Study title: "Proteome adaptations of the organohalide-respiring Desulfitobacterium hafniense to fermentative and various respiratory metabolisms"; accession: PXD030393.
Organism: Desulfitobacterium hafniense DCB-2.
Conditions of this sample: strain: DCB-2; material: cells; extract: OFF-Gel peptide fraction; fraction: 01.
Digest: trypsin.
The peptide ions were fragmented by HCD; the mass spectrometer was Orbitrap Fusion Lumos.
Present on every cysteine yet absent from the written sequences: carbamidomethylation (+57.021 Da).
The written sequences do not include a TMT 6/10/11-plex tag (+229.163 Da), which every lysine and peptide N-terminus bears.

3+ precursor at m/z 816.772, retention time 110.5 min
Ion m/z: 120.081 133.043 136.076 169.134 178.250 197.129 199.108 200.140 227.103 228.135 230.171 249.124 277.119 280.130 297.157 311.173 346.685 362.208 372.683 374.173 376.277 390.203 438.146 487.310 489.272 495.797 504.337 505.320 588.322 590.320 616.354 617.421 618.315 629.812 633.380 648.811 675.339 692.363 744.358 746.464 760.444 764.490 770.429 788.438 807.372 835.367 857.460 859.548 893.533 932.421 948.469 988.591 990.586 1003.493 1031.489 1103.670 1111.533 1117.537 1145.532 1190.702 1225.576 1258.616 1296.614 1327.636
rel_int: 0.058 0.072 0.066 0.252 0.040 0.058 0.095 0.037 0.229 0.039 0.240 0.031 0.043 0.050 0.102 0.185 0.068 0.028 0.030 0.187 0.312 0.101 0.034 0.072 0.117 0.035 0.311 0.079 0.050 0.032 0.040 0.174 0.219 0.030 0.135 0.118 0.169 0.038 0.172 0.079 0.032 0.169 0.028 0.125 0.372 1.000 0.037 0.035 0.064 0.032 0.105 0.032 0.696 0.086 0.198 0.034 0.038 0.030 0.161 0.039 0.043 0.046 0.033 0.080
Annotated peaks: {"y1": 376.277, "y2": 504.337, "y3": 617.421, "y4": 764.490, "y5": 893.533, "y6": 990.586, "y6²⁺": 495.797, "y7": 1103.670, "y8": 1190.702, "b1": 390.203, "b2": 489.272, "b3": 618.315, "b4": 675.339, "b5": 835.367, "b6": 932.421, "b7": 1031.489, "b8": 1145.532, "b9": 1258.616, "y2-NH3": 487.310, "b10-H2O": 1327.636, "a1": 362.208, "a3": 590.320, "a5": 807.372, "a7": 1003.493, "a8": 1117.537, "internal-PV-CO": 169.134, "internal-PV": 197.129, "internal-PE-CO": 199.108, "internal-NI-CO": 200.140, "internal-PE": 227.103, "internal-NI": 228.135, "internal-EF-CO": 249.124, "internal-EF": 277.119, "internal-PVN": 311.173, "internal-PEF": 374.173, "F immonium": 120.081, "C(cam) immonium": 133.043, "intact tag": 230.171}
Suggested sequence: CVEGCPVNISIPEFIQK (0.99)
Elemental formula: C103[13C]8H180N24[15N]2O31S2
Calculated mass: 2447.2958 Da
Share of listed intensity explained: 79%
Backbone bonds with an ion: 16 of 16
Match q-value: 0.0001
Protein's organism: Desulfitobacterium hafniense
Stretches of unproven order: none